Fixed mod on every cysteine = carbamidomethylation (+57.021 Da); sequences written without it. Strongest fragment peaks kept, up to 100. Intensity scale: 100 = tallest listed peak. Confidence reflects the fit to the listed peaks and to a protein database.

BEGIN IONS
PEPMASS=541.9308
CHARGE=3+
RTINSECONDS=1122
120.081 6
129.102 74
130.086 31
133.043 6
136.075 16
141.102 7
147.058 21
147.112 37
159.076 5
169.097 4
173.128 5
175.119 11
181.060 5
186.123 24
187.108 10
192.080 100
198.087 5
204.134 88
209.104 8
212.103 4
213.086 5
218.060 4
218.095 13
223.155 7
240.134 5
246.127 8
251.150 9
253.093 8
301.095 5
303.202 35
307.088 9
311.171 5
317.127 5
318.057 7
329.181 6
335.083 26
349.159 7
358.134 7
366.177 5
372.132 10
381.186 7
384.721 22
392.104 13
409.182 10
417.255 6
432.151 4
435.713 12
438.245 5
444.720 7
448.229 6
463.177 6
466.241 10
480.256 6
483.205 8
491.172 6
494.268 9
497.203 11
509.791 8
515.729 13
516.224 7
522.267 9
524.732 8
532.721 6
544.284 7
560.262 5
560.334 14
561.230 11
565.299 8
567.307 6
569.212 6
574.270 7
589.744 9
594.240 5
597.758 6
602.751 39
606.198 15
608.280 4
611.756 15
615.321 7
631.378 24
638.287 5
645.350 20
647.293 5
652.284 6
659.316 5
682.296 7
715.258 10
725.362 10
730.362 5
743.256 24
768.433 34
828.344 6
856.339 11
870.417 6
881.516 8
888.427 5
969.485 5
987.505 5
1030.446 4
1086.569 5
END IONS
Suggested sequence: [+43.0058]-MCGVDHIHAGTVVGK - 0.80
Ion assignments: y1-H2O = 129.102; y1-NH3 = 130.086; immonium C(cam) = 133.043; a1 = 147.058; y1 = 147.112; internal GT = 159.076; y2-H2O = 186.123; y2-NH3 = 187.108; y2 = 204.134; internal HA = 209.104; internal CG = 218.060; internal HI-CO = 223.155; internal HI = 251.150; internal DH = 253.093; y3 = 303.202; a2 = 307.088; internal CGV = 317.127; internal AGTV = 329.181; b2 = 335.083; internal DHI = 366.177; b6²⁺ = 372.132; y8²⁺ = 384.721; b3 = 392.104; internal GVDH = 409.182; internal CGVD = 432.151; a4 = 463.177; b4 = 491.172; b8²⁺ = 497.203; y10²⁺ = 509.791; b9²⁺ = 532.721; y6 = 560.334; b10²⁺ = 561.230; y11²⁺ = 567.307; b11-H2O²⁺ = 602.751; b5 = 606.198; b11²⁺ = 611.756; y7 = 631.378; y13²⁺ = 645.350; b12-H2O²⁺ = 652.284; a6 = 715.258; y14²⁺ = 725.362; b6 = 743.256; y8 = 768.433; a7 = 828.344; b7 = 856.339; y9 = 881.516

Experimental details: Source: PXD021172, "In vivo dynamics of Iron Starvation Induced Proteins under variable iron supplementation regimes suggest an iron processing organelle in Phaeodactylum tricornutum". Origin (species): Phaeodactylum tricornutum. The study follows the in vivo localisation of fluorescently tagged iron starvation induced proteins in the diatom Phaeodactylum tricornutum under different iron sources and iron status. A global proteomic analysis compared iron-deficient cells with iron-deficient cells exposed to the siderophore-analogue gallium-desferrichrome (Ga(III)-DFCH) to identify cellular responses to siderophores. Conditions of this sample: material: cells. Proteolysis was carried out with trypsin. The spectra were recorded on Q Exactive Plus.